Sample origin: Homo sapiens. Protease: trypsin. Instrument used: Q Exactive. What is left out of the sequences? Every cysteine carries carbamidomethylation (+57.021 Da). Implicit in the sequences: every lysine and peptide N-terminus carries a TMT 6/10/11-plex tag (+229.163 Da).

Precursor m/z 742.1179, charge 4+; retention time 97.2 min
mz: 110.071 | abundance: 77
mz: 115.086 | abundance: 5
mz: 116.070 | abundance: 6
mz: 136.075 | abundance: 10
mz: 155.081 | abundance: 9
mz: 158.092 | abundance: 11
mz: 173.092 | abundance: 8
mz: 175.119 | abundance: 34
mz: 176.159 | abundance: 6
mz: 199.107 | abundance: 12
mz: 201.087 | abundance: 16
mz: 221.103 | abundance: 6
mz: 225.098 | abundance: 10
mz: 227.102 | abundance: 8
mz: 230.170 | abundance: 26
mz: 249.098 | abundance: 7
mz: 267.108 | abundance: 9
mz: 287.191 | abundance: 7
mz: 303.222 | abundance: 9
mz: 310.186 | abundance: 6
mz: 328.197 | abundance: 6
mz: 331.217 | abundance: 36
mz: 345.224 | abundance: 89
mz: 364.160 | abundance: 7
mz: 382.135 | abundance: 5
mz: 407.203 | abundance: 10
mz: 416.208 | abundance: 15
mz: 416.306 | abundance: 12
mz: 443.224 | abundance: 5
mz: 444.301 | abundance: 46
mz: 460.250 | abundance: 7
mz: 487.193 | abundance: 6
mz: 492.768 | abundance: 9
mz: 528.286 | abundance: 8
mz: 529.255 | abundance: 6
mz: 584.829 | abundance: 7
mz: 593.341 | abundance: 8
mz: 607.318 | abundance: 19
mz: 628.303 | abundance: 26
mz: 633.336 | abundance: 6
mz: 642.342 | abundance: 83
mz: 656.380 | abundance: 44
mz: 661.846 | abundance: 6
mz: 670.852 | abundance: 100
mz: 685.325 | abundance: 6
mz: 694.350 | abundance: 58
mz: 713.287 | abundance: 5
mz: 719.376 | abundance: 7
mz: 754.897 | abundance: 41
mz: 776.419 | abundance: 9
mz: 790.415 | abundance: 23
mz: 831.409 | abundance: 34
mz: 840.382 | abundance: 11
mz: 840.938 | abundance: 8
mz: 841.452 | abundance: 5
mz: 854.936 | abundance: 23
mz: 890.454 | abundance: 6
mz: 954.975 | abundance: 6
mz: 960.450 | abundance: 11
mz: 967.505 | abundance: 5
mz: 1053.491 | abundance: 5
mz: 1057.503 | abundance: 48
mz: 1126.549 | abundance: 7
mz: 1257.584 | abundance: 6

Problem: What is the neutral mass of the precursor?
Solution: 2964.442 Da, calculated as (m/z − 1.00728) × 4.

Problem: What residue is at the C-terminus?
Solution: That is arginine (R).

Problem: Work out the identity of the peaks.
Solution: 110.071 [immonium H], 155.081 [internal-GP], 158.092 [y1-NH3+], 173.092 [internal-AE-CO], 175.119 [y1+], 199.107 [internal-EP-CO], 201.087 [internal-AE], 225.098 [internal-HS], 227.102 [internal-EP], 230.170 [tag ion], 249.098 [internal-EH-H2O], 267.108 [internal-EH], 303.222 [a1+], 328.197 [y3-NH3+], 331.217 [b1+], 345.224 [y3+], 364.160 [internal-PEH], 407.203 [y7-H2O++], 416.208 [y7++], 416.306 [a2+], 443.224 [y4-NH3+], 444.301 [b2+], 460.250 [y4+], 487.193 [internal-HSFD], 492.768 [b7++], 528.286 [b8++], 529.255 [y9++], 584.829 [b9++], 607.318 [y5+], 633.336 [b10-H2O++], 642.342 [b10++], 656.380 [b4+], 661.846 [b11-H2O++], 670.852 [b11++], 694.350 [y6+], 713.287 [internal-PEHSFD], 719.376 [b12++], 754.897 [b13++], 790.415 [b14++], 831.409 [y7+], 854.936 [b15++], 890.454 [b16++], 954.975 [b17++], 960.450 [y8+], 967.505 [b7-NH3+], 1057.503 [y9+], 1257.584 [y11+]

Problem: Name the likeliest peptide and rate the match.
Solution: {"TLPN[+0.9840]GRDALDGPAAEAEPEHSFDGLR": "firm, 98%"}